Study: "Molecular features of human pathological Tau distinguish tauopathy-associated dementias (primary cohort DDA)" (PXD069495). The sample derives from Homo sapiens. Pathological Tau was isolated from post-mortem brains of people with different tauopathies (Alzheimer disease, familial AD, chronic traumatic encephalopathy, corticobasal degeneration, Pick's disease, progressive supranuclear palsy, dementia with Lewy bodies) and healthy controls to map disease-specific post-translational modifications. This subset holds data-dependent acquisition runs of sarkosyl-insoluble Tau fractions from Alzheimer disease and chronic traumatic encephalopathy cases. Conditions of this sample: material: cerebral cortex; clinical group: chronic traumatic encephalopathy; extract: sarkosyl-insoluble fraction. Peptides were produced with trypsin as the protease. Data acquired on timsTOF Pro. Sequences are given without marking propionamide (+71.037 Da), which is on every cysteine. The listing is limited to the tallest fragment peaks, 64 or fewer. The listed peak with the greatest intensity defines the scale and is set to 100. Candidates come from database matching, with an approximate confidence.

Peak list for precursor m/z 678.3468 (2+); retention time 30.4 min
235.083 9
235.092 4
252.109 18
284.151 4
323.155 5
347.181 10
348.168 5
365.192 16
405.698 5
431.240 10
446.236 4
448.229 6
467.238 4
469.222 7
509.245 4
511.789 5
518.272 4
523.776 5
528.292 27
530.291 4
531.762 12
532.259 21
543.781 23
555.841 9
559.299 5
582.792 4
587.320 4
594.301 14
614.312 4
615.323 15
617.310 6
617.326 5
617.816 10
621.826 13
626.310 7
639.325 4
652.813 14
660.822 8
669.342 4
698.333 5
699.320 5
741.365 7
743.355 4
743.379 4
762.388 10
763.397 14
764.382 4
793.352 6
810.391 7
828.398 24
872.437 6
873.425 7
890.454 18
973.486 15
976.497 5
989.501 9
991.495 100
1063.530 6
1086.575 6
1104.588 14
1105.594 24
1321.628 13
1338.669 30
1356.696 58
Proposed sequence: NHLTQFSPHFK
Estimated probability: 99%
Molecular formula: C63H90N18O16 | Calculated mass: 1354.6782 Da | Matched intensity: 53% | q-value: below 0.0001 | Protein match: Glycogen debranching enzyme (AGL, P35573) | Organism: Homo sapiens | Order taken from the database: N1-H2, F10-K11
Annotated peaks: b2-17 = 235.083 | b2 = 252.109 | b3-18 = 347.181 | b3-17 = 348.168 | b3 = 365.192 | b7-18(2+) = 405.698 | y3 = 431.240 | b4-18 = 448.229 | FSPH internal = 469.222 | y4 = 528.292 | b9(2+) = 531.762 | y9-18(2+) = 543.781 | b5 = 594.301 | y5 = 615.323 | precursor-18(2+) = 669.342 | b6 = 741.365 | y6 = 762.388 | b7-18 = 810.391 | b7 = 828.398 | y7-18 = 872.437 | y7-17 = 873.425 | y7 = 890.454 | y8-18 = 973.486 | y8 = 991.495 | y9-18 = 1086.575 | y9 = 1104.588